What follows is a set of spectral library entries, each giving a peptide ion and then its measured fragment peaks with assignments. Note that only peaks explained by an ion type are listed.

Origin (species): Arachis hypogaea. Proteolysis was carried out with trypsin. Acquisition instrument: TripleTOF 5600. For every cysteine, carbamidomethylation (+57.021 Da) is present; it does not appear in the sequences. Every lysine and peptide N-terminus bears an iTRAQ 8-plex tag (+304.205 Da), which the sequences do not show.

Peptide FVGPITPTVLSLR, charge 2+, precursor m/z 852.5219
<peaks>
(175.119 m/z, 7) "y1"
(305.207 m/z, 8) "intact tag"
(452.275 m/z, 21) "b1"
(551.339 m/z, 9) "b2"
(587.375 m/z, 2) "y5"
(608.360 m/z, 7) "b3"
(785.482 m/z, 4) "y7"
(886.519 m/z, 2) "y8"
(919.561 m/z, 2) "b6"
(1096.654 m/z, 6) "y10"
(1136.648 m/z, 3) "y11-NH3"
(1153.679 m/z, 10) "y11"
(1252.745 m/z, 12) "y12"
(1704.024 m/z, 100) "prec"
</peaks>
Est. probability: 99%

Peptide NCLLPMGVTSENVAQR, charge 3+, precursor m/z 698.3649
<peaks>
(175.120 m/z, 51) "y1"
(286.120 m/z, 48) "PMG internal"
(303.181 m/z, 18) "y2"
(305.215 m/z, 27) "intact tag"
(385.192 m/z, 11) "PMGV internal"
(419.247 m/z, 48) "b1"
(486.237 m/z, 15) "PMGVT internal"
(551.280 m/z, 14) "a2"
(579.289 m/z, 57) "b2"
(664.367 m/z, 36) "a3"
(692.363 m/z, 100) "b3"
(716.358 m/z, 21) "y6"
(777.462 m/z, 21) "a4"
(803.389 m/z, 39) "y7"
(805.467 m/z, 56) "b4"
(904.445 m/z, 77) "y8"
(1003.503 m/z, 12) "y9"
(1060.539 m/z, 26) "y10"
(1090.551 m/z, 9) "b7"
(1191.580 m/z, 11) "y11"
(1288.641 m/z, 22) "y12"
(1289.653 m/z, 26) "y12 iso1"
</peaks>
Est. probability: 98%

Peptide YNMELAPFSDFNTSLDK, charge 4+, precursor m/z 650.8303
<peaks>
(136.077 m/z, 49) "imm Y"
(451.318 m/z, 73) "y1"
(468.272 m/z, 41) "b1"
(491.270 m/z, 14) "y6^2"
(554.315 m/z, 9) "a2"
(566.343 m/z, 49) "y2"
(582.311 m/z, 100) "b2"
(679.421 m/z, 24) "y3"
(685.355 m/z, 9) "a3"
(713.354 m/z, 30) "b3"
(766.451 m/z, 26) "y4"
(825.378 m/z, 7) "b4-NH3"
(842.399 m/z, 98) "b4"
(867.490 m/z, 9) "y5"
(955.483 m/z, 15) "b5"
(1026.509 m/z, 22) "b6"
(1574.781 m/z, 6) "y11"
</peaks>
Est. probability: 99%

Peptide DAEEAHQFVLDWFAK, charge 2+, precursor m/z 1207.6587
<peaks>
(305.213 m/z, 20) "intact tag"
(420.246 m/z, 65) "b1"
(451.326 m/z, 76) "y1"
(491.273 m/z, 34) "b2"
(522.346 m/z, 48) "y2"
(602.308 m/z, 19) "b3-H2O"
(616.790 m/z, 19) "b8^2"
(620.318 m/z, 61) "b3"
(669.416 m/z, 38) "y3"
(749.360 m/z, 65) "b4"
(820.387 m/z, 100) "b5"
(855.499 m/z, 71) "y4"
(970.520 m/z, 51) "y5"
(1083.602 m/z, 20) "y6"
(1085.498 m/z, 42) "b7"
(1182.671 m/z, 49) "y7"
(1198.613 m/z, 34) "prec-H2O^2"
(1232.603 m/z, 27) "b8"
(1329.776 m/z, 41) "y8"
(1331.657 m/z, 38) "b9"
(1444.734 m/z, 30) "b10"
(1559.762 m/z, 64) "b11"
</peaks>
Est. probability: 99%

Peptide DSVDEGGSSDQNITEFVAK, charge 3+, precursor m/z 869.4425
<peaks>
(228.135 m/z, 9) "NI internal"
(305.212 m/z, 16) "intact tag"
(420.240 m/z, 45) "b1"
(451.315 m/z, 63) "y1"
(479.279 m/z, 8) "a2"
(489.251 m/z, 9) "b2-H2O"
(507.279 m/z, 22) "b2"
(522.350 m/z, 100) "y2"
(578.352 m/z, 12) "a3"
(588.330 m/z, 12) "b3-H2O"
(606.338 m/z, 30) "b3"
(621.425 m/z, 24) "y3"
(703.369 m/z, 12) "b4-H2O"
(721.366 m/z, 66) "b4"
(768.482 m/z, 12) "y4"
(850.405 m/z, 21) "b5"
(850.446 m/z, 23) "y13^2"
(879.508 m/z, 7) "y5-H2O"
(897.527 m/z, 19) "y5"
(907.422 m/z, 7) "b6"
(964.439 m/z, 34) "b7"
(998.577 m/z, 37) "y6"
(1033.490 m/z, 9) "b8-H2O"
(1051.475 m/z, 22) "b8"
(1138.518 m/z, 11) "b9"
(1253.522 m/z, 15) "b10"
(1381.585 m/z, 13) "b11"
(1477.638 m/z, 12) "b12-H2O"
(1495.647 m/z, 18) "b12"
(1691.771 m/z, 11) "b14-H2O"
</peaks>
Est. probability: 99%